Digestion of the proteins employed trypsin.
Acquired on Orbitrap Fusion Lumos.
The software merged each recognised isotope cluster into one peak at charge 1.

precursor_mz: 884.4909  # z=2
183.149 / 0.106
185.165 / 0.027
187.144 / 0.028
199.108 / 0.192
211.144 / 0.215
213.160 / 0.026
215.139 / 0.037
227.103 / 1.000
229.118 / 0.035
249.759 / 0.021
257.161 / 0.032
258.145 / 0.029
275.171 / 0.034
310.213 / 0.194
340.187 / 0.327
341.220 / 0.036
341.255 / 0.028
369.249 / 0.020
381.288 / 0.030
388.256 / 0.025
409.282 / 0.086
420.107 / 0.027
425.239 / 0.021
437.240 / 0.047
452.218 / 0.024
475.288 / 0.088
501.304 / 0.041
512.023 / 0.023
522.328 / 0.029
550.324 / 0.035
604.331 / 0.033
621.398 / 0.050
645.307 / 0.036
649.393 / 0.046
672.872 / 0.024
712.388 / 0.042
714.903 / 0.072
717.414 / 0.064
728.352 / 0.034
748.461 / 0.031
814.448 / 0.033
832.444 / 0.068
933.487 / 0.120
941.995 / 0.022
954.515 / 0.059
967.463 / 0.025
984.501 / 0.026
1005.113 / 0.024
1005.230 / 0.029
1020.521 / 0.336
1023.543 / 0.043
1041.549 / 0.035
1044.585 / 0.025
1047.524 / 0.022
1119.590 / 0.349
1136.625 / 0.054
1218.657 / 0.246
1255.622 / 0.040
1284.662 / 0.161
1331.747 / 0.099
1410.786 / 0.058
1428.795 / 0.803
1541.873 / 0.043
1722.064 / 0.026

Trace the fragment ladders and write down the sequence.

The 2+ precursor ion, m/z 884.4909, has neutral mass 1766.967 Da.

The y-ion series, read from the C-terminus, with a start of 19.018 (water plus a proton):
y2 275.171: +256.153 = a gap consistent with K + Q
y3 388.256: +113.085 = L/I
y4 475.288: +87.032 = S
y5 604.331: +129.043 = E
y6 717.414: +113.083 = L/I
y7 832.444: +115.030 = D
y8 933.487: +101.043 = T
y9 1020.521: +87.034 = S
y10 1119.590: +99.069 = V
y11 1218.657: +99.067 = V
y12 1331.747: +113.090 = L/I
y13 1428.795: +97.048 = P
y14 1541.873: +113.078 = L/I
From the last y ion to the intact peptide (MH+): 226.10 = a gap consistent with E + P

The b-ion series, read from the N-terminus, with a start of 1.007 (one proton):
b2 227.103: +226.096 = a gap consistent with E + P
b3 340.187: +113.084 = L/I
b4 437.240: +97.053 = P
b5 550.324: +113.084 = L/I
b6 649.393: +99.069 = V
b7 748.461: +99.068 = V

What the steps support is [226.096]LPLVVSTDLESL[256.153]; they leave the rest open. Read L as L or I.

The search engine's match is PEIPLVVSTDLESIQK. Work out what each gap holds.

226.096 = PE (calculated 226.095)
256.153 = QK (calculated 256.154)
Calculated mass 1766.967 Da; observed 1766.967 Da.

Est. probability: 99%
Fragment annotation:
- b2+, 227.10
- y13+, 1428.80
- y10+, 1119.59
- y9+, 1020.52
- b3+, 340.19
- y11+, 1218.66
- int. IP, 211.14
- int. PLV, 310.21
- a2+, 199.11
- y8+, 933.49
- int. IP-CO, 183.15
- y12+, 1331.75
- y4+, 475.29
- int. PLVV, 409.28
- y13++, 714.90
- y7+, 832.44
- y6+, 717.41
- y13-H2O+, 1410.79
- a6+, 621.40
- b4+, 437.24
- b6+, 649.39
- y14+, 1541.87
- b5+, 550.32
- int. DL, 229.12
- y2+, 275.17
- y5+, 604.33
- y2-H2O+, 257.16
- b7+, 748.46
- y2-NH3+, 258.15
- a5+, 522.33
- int. LV-CO, 185.17
- int. LV, 213.16
- y3+, 388.26